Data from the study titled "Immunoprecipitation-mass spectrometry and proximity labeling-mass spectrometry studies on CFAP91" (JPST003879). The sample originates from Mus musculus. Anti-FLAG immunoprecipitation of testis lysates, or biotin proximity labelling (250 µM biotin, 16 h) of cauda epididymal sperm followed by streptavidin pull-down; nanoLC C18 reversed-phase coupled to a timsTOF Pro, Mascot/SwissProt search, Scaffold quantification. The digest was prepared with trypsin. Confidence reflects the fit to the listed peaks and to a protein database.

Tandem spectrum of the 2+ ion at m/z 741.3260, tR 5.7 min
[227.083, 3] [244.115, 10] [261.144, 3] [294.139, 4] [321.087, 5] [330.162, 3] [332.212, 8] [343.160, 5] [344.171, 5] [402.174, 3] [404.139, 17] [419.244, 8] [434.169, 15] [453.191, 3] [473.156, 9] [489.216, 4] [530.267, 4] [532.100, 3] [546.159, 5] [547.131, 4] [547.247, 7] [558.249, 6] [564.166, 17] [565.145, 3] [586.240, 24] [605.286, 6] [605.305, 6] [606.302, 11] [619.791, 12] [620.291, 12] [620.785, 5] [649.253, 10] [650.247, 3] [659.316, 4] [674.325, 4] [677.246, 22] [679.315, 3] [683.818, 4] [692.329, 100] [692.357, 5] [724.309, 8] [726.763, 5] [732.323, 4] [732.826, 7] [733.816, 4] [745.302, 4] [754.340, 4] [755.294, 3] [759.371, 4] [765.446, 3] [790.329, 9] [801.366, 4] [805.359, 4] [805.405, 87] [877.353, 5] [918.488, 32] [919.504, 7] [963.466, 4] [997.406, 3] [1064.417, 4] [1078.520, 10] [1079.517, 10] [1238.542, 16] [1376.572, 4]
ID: DQC[Carbamidomethyl]C[Carbamidomethyl]IISGESGAGK - 99%
Modified residues: carbamidomethylation on C3 and carbamidomethylation on C4; Molecular formula: C57H96N18O24S2; Calculated mass: 1480.6286 Da; Error: +5.9 ppm; Cleavages seen: 7 of 13; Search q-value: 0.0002; Neutral mass: 1480.637 Da; Stretches of unproven order: G8-K14
Fragment annotation:
294.139: y7-H2O^2
530.267: y6-H2O
547.131: b4-NH3
605.286: y7
619.791: y12^2
620.291: y12^2 isotope
677.246: b5
683.818: y13^2
692.329: y8
732.323: precursor-H2O^2
790.329: b6
805.405: y9
877.353: b7
918.488: y10
1078.520: y11
1079.517: y11 isotope
1238.542: y12